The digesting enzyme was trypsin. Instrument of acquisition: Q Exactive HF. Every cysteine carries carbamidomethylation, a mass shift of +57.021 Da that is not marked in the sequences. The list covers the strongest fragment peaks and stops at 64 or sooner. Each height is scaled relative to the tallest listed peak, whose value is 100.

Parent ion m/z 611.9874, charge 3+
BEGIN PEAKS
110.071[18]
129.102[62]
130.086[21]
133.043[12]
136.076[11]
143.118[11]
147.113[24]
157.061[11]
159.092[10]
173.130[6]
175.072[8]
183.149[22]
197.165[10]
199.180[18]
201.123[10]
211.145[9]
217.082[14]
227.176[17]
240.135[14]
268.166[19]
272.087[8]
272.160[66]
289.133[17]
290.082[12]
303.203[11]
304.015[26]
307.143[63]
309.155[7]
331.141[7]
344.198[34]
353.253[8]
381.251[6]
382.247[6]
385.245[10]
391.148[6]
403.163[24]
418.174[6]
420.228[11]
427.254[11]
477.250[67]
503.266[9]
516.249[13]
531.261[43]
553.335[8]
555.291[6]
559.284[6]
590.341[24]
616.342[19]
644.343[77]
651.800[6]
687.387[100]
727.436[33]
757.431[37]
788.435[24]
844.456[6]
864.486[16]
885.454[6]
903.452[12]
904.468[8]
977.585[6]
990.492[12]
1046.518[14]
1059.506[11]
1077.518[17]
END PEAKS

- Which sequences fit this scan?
  KCEILLSSDTPIGLCK [99%]

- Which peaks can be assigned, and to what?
  y1-H2O 129.102; y1-NH3 130.086; immonium C(cam) 133.043; y1 147.113; int(SS-H2O) 157.061; int(LS-CO) 173.130; int(SS) 175.072; int(PI-CO) 183.149; int(IL-CO) 199.180; int(LS) 201.123; int(PI) 211.145; int(DT) 217.082; int(IL) 227.176; int(PIG) 268.166; b2 289.133; int(CE) 290.082; y2 307.143; int(GLC) 331.141; y6²⁺ 344.198; int(PIGL) 381.251; int(SSDT) 391.148; int(CEI) 403.163; b3 418.174; y3 420.228; y4 477.250; a4 503.266; int(CEIL) 516.249; b4 531.261; y5 590.341; b5 644.343; y6 687.387; b6 757.431; y7 788.435; b7 844.456; y8-H2O 885.454; y8 903.452; y9 990.492; b9 1046.518; y10-H2O 1059.506; y10 1077.518

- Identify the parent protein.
  UDP-N-acetyl-D-glucosamine 2-epimerase, UDP-hydrolysing (neuC, A0AAI8MMK9), residues 63 to 78.

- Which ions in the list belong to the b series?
  b2, b3, b4, b5, b6, b7 and b9.

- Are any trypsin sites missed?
  1; cleavage was missed after K1.

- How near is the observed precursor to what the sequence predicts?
  The error is +1.5 ppm, given a calculated m/z of 611.9865.